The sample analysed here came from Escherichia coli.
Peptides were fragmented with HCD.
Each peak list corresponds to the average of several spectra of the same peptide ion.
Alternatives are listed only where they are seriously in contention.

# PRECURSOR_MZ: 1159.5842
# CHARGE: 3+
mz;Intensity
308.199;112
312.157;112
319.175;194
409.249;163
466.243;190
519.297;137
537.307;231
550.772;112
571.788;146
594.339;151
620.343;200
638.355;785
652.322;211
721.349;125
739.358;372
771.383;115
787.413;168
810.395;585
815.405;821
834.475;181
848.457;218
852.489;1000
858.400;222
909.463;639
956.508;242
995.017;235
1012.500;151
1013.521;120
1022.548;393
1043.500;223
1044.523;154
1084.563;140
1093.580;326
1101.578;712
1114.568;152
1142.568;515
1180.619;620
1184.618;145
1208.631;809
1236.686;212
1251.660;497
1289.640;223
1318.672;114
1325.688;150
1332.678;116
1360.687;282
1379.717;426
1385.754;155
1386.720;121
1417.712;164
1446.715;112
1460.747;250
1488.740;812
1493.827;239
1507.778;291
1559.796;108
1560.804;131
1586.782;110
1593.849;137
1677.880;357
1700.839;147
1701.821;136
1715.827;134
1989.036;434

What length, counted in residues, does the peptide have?
Its length is 33 residues.

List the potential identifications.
{"DNRTNTLPMVFAGAPDVGLQQASAIVASWFGSR": "99%"}

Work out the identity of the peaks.
y3 (319.175), y4 (466.243), y5 (652.322), y6 (739.358), y7 (810.395), y8 (909.463), y9 (1022.548), y10 (1093.580), y11 (1180.619), y12 (1251.660), y13 (1379.717), y14 (1507.778), y16 (1677.880), y19 (1989.036), y19^2+ (995.017), b7 (815.405), b9 (1043.500), b10 (1142.568), b10^2+ (571.788), b11 (1289.640), b12 (1360.687), b13 (1417.712), b14 (1488.740), y6-H2O (721.349), y24-H2O^2+ (1208.631), b26-NH3^2+ (1325.688), a7 (787.413), a10 (1114.568), a12 (1332.678), a14 (1460.747), int. PDV (312.157)

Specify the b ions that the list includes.
b7, b9, b10, b11, b12, b13 and b14.